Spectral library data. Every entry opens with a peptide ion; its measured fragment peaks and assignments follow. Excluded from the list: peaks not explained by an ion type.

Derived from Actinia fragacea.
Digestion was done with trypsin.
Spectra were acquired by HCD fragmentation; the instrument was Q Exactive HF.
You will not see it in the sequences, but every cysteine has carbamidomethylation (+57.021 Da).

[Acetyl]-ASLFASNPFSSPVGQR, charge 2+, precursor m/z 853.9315
<pre>
120.081 -> 7 "immonium F"
173.129 -> 3 "internal SL-CO"
175.119 -> 10 "y1+"
183.077 -> 4 "b2-H2O+"
201.087 -> 15 "b2+"
201.124 -> 2 "internal SL"
219.113 -> 5 "internal FA"
261.161 -> 3 "internal LF"
286.176 -> 20 "a3+"
296.161 -> 52 "b3-H2O+"
303.178 -> 2 "y2+"
314.171 -> 100 "b3+"
348.193 -> 3 "internal SLF"
360.199 -> 14 "y3+"
419.230 -> 3 "internal SLFA"
461.240 -> 63 "b4+"
487.757 -> 4 "y9++"
532.277 -> 21 "b5+"
539.294 -> 5 "y5-NH3+"
556.321 -> 32 "y5+"
601.299 -> 5 "b6-H2O+"
619.308 -> 3 "b6+"
643.353 -> 19 "y6+"
730.384 -> 15 "y7+"
877.452 -> 6 "y8+"
956.497 -> 3 "y9-H2O+"
957.482 -> 4 "y9-NH3+"
974.505 -> 92 "y9+"
1088.548 -> 20 "y10+"
1158.556 -> 5 "y11-NH3+"
1175.580 -> 29 "y11+"
1229.594 -> 6 "y12-NH3+"
1246.617 -> 24 "y12+"
1376.662 -> 3 "y13-NH3+"
1393.684 -> 10 "y13+"
1394.690 -> 10 "y13+ 13C"
</pre>
Match confidence: 99%